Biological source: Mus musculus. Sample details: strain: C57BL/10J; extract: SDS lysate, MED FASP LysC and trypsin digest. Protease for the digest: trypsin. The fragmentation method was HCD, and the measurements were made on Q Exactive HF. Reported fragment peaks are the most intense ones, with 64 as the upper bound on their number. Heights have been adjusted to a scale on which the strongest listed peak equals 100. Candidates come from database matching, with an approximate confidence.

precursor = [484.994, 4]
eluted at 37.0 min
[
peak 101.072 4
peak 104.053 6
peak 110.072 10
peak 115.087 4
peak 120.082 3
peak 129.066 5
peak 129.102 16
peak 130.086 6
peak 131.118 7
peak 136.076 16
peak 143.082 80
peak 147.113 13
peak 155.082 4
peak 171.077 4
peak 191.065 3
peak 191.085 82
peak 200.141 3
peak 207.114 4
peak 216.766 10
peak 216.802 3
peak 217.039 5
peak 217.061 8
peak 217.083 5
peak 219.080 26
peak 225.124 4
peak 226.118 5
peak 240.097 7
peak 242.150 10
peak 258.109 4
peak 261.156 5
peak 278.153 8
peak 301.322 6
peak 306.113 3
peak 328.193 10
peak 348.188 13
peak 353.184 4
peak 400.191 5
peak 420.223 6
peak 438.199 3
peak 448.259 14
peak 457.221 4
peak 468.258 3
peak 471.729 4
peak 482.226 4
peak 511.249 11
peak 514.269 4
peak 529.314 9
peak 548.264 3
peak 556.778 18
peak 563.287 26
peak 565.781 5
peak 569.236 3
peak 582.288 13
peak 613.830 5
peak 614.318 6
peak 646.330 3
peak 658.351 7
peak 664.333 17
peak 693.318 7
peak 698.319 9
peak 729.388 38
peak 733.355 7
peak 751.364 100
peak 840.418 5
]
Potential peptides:
1. EQLEVHHSLGPQAYSNK (confidence 0.99)
Elemental formula: C84H129N25O28 | Monoisotopic mass: 1935.9439 Da | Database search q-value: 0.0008 | From protein: Dystonin (Dst, Q91ZU6) | Protein's organism: Mus musculus
Annotated peaks: imm(Q) at 101.072, imm(H) at 110.072, y1-H2O+ at 129.102, y1-NH3+ at 130.086, imm(Y) at 136.076, y1+ at 147.113, b2-H2O+ at 240.097, b2+ at 258.109, y2+ at 261.156, y3+ at 348.188, b3-H2O+ at 353.184, b8-H2O++ at 471.729, b4-H2O+ at 482.226, y4+ at 511.249, b10-H2O++ at 556.778, b10++ at 565.781, y5+ at 582.288, b11++ at 614.318, y6-NH3+ at 693.318
Probable co-eluting peptide: SMSTDGLMK [z=2] - b2+ at 219.080, y2+ at 278.153, b3+ at 306.113, y4+ at 448.259, y5+ at 563.287, y6+ at 664.333, y7+ at 751.364